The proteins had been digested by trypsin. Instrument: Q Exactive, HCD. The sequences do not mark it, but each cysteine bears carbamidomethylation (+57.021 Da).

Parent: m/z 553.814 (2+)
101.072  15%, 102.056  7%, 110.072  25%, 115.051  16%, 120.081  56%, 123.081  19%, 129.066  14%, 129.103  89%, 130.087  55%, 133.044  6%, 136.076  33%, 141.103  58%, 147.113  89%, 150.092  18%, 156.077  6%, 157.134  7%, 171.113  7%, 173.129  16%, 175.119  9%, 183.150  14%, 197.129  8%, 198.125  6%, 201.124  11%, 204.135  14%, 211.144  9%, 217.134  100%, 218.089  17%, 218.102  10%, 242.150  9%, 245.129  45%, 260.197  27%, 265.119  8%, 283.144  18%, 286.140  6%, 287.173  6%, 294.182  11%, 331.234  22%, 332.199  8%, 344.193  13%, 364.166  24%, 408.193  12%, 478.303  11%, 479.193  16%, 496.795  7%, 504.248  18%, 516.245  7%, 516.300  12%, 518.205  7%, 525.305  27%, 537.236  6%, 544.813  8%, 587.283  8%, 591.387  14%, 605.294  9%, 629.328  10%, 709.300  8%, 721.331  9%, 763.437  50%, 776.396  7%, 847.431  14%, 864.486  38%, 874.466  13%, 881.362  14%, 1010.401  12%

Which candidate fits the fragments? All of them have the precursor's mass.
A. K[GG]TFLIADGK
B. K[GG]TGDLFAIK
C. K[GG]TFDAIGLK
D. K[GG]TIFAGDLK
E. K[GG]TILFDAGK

B (K[GG]TGDLFAIK). Tally of matched b and y ions: 5 for A, 12 for B, 6 for C, 6 for D and 5 for E.

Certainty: 99%
Ion assignments:
120.081 → immonium F
129.103 → y1-H2O
130.087 → y1-NH3
147.113 → y1
260.197 → y2
286.140 → int(GDL)
331.234 → y3
332.199 → int(LFA)
344.193 → b2
478.303 → y4
516.245 → b4
544.813 → p-H2O(2+)
591.387 → y5
629.328 → b5
763.437 → y7
776.396 → b6
847.431 → b7
864.486 → y8